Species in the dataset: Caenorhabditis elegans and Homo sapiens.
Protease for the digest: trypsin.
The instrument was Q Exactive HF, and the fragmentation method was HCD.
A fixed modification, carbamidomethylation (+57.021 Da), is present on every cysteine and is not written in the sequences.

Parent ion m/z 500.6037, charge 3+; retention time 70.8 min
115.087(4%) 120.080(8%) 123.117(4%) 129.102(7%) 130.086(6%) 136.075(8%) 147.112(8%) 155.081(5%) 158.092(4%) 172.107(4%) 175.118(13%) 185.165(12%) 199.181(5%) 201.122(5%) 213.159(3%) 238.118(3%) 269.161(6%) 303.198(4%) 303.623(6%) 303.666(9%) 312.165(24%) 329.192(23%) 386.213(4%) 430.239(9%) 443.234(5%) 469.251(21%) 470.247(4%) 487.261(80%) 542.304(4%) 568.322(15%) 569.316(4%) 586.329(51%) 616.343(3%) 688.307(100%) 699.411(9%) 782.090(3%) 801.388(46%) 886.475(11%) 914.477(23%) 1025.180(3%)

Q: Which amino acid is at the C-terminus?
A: That is arginine (R).

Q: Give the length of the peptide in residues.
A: The peptide has 14 residues.

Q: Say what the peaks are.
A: 175.118 y1 +R, 329.192 y3 +PG, 430.239 y4 +T, 487.261 y5 +G, 586.329 y6 +V, 699.411 y7 +L, 688.307 b6, 801.388 b7 +I, 914.477 b8 +L, 158.092 y1-NH3, 312.165 y3-NH3, 469.251 y5-H2O, 568.322 y6-H2O, 886.475 a8, 155.081 int. PG, 185.165 int. LV-CO, 213.159 int. LV

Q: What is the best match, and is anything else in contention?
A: MRN(deam)GIDILVGTPGR
Match confidence: high, 90%
Lower-ranked matches: none in contention

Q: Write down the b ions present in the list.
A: b6, b7 and b8.

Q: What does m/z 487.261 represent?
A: The identity of the m/z 487.261 peak is y5: the last 5 residues (GTPGR), charge 1+.